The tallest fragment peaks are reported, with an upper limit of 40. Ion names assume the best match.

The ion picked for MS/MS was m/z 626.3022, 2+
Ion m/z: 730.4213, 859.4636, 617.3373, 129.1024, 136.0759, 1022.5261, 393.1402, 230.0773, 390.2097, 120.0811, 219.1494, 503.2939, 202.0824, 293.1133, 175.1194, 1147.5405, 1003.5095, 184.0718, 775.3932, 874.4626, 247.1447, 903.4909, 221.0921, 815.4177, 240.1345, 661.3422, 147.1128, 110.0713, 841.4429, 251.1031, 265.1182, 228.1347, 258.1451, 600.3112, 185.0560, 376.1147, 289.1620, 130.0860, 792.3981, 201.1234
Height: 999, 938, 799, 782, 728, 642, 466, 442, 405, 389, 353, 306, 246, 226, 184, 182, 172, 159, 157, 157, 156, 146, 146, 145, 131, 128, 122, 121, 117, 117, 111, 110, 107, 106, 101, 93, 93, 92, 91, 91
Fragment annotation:
175.1194 y1
289.1620 y2
390.2097 y3
503.2939 y4
617.3373 y5
730.4213 y6
859.4636 y7
1022.5261 y8
230.0773 b2
393.1402 b3
600.3112 y5-NH3
376.1147 b3-NH3
202.0824 a2
228.1347 int LN
265.1182 int YE-CO
293.1133 int YE
136.0759 imm(Y)
Possible peptides:
1. NDYELNITNR 99%
Modifications: none; Chemical formula: C52H82N16O20; Calculated monoisotopic mass: 1250.5891 Da; Precursor error: +0.6 ppm; Share of listed intensity explained: 62%; From protein: Serpin B13 (SERPINB13, Q9UIV8); Taxon: Homo sapiens; Measured neutral mass: 1250.590 Da

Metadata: The sample derives from Homo sapiens. Fragmentation | HCD.